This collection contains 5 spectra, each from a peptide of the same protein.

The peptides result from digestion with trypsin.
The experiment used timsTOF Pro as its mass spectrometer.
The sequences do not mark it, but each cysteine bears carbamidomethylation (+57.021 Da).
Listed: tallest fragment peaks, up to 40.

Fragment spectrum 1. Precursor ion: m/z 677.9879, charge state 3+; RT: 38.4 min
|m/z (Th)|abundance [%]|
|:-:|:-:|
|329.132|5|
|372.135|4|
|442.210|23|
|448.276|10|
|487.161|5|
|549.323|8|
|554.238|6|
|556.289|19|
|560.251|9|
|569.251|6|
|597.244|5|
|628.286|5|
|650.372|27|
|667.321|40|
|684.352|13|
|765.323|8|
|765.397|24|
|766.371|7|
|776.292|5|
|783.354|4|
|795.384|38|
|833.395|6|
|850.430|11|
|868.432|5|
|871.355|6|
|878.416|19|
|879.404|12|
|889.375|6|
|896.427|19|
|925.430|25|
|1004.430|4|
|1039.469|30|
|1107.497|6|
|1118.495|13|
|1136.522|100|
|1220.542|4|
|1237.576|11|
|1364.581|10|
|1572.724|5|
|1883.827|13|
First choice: LPACPQQTPNCDTTSLTK 99%
Labelled peaks: 372.135 -> int PNC, 442.210 -> b4, 448.276 -> y4, 487.161 -> int PNCD, 549.323 -> y5, 554.238 -> int PACPQ, 560.251 -> y10-NH3^2+, 650.372 -> y6, 667.321 -> b6, 765.397 -> y7, 795.384 -> b7, 868.432 -> a8, 878.416 -> b8-H2O, 879.404 -> b8-NH3, 896.427 -> b8, 925.430 -> y8, 1039.469 -> y9, 1136.522 -> y10, 1220.542 -> y11-NH3, 1237.576 -> y11, 1364.581 -> b12-H2O, 1572.724 -> y14-H2O

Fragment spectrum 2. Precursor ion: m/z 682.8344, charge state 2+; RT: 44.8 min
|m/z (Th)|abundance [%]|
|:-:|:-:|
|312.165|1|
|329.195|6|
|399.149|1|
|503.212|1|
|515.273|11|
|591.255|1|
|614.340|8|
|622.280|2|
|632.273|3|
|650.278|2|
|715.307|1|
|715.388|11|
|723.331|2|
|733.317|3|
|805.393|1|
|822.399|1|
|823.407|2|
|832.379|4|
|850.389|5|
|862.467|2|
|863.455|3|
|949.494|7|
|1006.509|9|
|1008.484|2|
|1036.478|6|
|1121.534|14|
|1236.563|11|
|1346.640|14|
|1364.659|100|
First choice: KDDGSFTVWPGR 99%
Labelled peaks: 312.165 -> y3-NH3, 329.195 -> y3, 399.149 -> b4-NH3, 503.212 -> b5, 515.273 -> y4, 614.340 -> y5, 622.280 -> a6, 632.273 -> b6-H2O, 650.278 -> b6, 715.388 -> y6, 733.317 -> b7-H2O, 822.399 -> a8, 832.379 -> b8-H2O, 850.389 -> b8, 862.467 -> y7, 949.494 -> y8, 1006.509 -> y9, 1008.484 -> a9, 1036.478 -> b9, 1121.534 -> y10, 1236.563 -> y11, 1364.659 -> precursor

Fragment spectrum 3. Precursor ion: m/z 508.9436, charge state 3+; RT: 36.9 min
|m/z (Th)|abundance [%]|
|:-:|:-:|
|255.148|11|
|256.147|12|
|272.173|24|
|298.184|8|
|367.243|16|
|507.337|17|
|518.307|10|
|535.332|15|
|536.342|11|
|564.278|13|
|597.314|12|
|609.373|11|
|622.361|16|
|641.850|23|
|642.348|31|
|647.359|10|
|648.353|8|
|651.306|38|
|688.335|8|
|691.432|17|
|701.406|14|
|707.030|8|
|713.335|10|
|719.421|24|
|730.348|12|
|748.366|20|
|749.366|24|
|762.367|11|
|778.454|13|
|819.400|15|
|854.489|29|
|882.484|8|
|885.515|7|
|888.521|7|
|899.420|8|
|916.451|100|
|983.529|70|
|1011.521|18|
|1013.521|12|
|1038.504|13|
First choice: LEPLRPAPSYEPR 99%
Labelled peaks: 255.148 -> y2-NH3, 272.173 -> y2, 367.243 -> int PLR, 535.332 -> int PLRPA, 564.278 -> y4, 609.373 -> b5, 641.850 -> y11^2+, 642.348 -> y11^2+ M+1, 651.306 -> y5, 730.348 -> y6-H2O, 748.366 -> y6, 819.400 -> y7, 899.420 -> y8-NH3, 916.451 -> y8

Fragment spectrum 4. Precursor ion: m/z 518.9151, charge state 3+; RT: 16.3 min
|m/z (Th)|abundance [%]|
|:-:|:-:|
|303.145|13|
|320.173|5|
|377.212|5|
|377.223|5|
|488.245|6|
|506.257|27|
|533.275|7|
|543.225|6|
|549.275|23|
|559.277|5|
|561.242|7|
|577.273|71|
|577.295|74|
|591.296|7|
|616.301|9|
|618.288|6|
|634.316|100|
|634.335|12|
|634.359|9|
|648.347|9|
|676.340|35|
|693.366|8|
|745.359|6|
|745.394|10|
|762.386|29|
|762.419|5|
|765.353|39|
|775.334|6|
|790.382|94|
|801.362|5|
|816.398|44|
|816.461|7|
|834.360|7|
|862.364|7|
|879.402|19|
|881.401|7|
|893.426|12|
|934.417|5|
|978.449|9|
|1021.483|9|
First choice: YRQEVNMGAETTR 99%
Labelled peaks: 303.145 -> b2-NH3, 320.173 -> b2, 377.212 -> y3, 488.245 -> y4-H2O, 506.257 -> y4, 549.275 -> a4, 559.277 -> y5-H2O, 577.273 -> b4, 577.295 -> y5, 616.301 -> y6-H2O, 618.288 -> y11^2+, 634.316 -> y6, 648.347 -> a5, 676.340 -> b5, 762.386 -> a6, 765.353 -> y7, 790.382 -> b6, 862.364 -> y8-NH3, 879.402 -> y8, 978.449 -> b8

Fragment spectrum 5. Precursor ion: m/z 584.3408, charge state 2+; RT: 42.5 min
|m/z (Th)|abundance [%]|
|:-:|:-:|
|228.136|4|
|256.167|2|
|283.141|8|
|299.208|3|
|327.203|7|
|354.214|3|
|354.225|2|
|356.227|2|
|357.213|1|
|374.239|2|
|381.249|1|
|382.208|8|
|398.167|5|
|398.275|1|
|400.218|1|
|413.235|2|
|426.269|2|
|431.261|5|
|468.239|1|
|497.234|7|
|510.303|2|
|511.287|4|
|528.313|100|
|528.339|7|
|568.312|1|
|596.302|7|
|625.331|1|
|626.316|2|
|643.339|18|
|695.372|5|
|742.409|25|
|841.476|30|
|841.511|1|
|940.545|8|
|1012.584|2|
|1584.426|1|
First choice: GVAVVVDPGQVK 99%
Labelled peaks: 228.136 -> b3, 283.141 -> int PGQ, 299.208 -> a4, 327.203 -> b4, 356.227 -> y3-H2O, 357.213 -> y3-NH3, 374.239 -> y3, 382.208 -> int PGQV, 398.167 -> int DPGQ, 398.275 -> a5, 426.269 -> b5, 431.261 -> y4, 511.287 -> y5-NH3, 528.313 -> y5, 625.331 -> y6-H2O, 626.316 -> y6-NH3, 643.339 -> y6, 742.409 -> y7, 841.476 -> y8, 940.545 -> y9

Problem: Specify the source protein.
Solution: Complement C3-like (LOC116042833, A0A8C9WYS2, Sander lucioperca).